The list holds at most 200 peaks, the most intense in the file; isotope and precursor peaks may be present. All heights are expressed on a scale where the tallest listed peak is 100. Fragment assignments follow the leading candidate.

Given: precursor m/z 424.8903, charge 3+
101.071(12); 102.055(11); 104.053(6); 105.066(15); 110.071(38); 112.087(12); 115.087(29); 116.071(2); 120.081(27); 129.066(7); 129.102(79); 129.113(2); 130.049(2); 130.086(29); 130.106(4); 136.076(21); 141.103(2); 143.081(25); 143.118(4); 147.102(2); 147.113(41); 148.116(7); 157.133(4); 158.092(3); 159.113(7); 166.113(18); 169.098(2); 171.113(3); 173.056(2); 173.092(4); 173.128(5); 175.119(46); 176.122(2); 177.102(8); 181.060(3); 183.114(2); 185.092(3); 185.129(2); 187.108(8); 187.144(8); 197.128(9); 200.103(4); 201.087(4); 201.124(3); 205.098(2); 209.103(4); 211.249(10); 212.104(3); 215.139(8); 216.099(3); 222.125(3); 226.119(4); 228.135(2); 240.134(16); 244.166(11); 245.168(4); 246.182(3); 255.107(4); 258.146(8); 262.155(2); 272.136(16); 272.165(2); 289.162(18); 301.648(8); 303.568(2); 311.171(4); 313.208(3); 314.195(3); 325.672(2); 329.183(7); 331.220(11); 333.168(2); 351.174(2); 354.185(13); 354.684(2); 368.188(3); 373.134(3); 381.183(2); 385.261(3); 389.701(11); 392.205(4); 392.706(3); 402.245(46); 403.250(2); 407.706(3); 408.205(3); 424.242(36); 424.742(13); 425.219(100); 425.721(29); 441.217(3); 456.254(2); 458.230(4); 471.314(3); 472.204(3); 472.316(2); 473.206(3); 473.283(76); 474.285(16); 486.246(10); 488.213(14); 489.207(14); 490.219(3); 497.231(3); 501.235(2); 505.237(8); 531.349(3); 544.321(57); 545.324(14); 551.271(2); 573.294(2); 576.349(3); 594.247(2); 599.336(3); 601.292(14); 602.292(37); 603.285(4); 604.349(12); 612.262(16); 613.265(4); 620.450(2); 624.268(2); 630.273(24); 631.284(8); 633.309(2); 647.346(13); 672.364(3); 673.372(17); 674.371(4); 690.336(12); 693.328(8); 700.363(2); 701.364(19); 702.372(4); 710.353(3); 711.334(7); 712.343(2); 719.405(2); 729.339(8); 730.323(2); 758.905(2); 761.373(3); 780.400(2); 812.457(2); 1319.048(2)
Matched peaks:
- 473.283: y4
- 544.321: y5
- 175.119: y1
- 402.245: y3
- 630.273: b6
- 289.162: y2
- 474.285: y4 isotope
- 272.136: y2-NH3
- 240.134: b2-H2O
- 612.262: b6-H2O
- 545.324: y5 isotope
- 112.087: immonium R-NH3
- 102.055: a1
- 258.146: b2
- 729.339: b7
- 329.183: b3
- 711.334: b7-H2O
- 311.171: b3-H2O
- 458.230: b4
- 613.265: b6-H2O isotope
- 158.092: y1-NH3
- 497.231: b5-H2O
- 373.134: internal AEGD
- 403.250: y3 isotope
- 712.343: b7-H2O isotope
- 456.254: y4-NH3
- 176.122: y1 isotope
- 129.113: immonium R
Leading candidate: EKAEGDVAALNR (secure)
Modified residues: none | Chemical formula: C52H89N17O20 | Source protein: Tropomyosin alpha-4 chain (TPM4, P67936) | Protein positions: 43-54 | Precursor neutral mass: 1271.649 Da | Residues whose order the peaks leave open: E1-K2, G5-D6

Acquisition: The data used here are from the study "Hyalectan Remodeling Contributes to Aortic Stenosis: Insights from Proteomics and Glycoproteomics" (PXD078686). The sample was prepared from Homo sapiens. Conditions of this sample: material: aortic valve leaflet; extract: 4 M guanidine hydrochloride extract (core matrisome), deglycosylated. Cleaved with trypsin. Spectra from Q Exactive HF, fragmentation method HCD.